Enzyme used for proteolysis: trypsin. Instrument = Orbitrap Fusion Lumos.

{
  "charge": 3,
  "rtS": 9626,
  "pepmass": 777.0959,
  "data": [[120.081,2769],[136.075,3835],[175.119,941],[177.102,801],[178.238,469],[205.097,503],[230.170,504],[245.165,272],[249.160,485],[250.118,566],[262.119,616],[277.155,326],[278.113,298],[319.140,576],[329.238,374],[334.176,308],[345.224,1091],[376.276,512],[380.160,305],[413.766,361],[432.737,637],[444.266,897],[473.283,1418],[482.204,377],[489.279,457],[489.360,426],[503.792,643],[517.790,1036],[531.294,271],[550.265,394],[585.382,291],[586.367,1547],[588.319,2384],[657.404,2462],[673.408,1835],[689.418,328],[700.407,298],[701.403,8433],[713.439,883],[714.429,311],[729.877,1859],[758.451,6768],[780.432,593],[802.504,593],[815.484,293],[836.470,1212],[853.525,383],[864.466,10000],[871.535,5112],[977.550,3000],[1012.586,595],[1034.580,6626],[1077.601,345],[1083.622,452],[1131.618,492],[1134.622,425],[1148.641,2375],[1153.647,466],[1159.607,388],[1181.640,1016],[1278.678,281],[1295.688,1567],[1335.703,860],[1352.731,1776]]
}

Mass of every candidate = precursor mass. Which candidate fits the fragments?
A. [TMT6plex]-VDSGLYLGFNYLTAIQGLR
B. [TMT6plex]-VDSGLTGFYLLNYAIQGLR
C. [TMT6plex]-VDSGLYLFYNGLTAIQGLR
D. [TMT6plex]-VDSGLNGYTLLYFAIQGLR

A fits best. Matches among the b and y ions: 19 for A, 10 for B, 15 for C and 10 for D.

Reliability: very strong, 99%
Fragment assignments:
120.081	imm F
136.075	imm Y
175.119	y(1)
177.102	internal-GF-CO
205.097	internal-GF
230.170	cleaved tag
249.160	internal-LY-CO
250.118	internal-NY-CO
262.119	internal-FN
277.155	internal-LY
278.113	internal-NY
319.140	internal-GFN
329.238	b(1)
334.176	internal-GLY
345.224	y(3)
444.266	b(2)
473.283	y(4)
482.204	internal-GFNY
531.294	b(3)
586.367	y(5)
588.319	b(4)
657.404	y(6)
673.408	a(5)
701.403	b(5)
758.451	y(7)
836.470	a(6)
853.525	y(8)-H2O
864.466	b(6)
871.535	y(8)
977.550	b(7)
1034.580	b(8)
1131.618	y(10)-NH3
1148.641	y(10)
1153.647	a(9)
1181.640	b(9)
1295.688	b(10)
1335.703	y(12)-NH3
1352.731	y(12)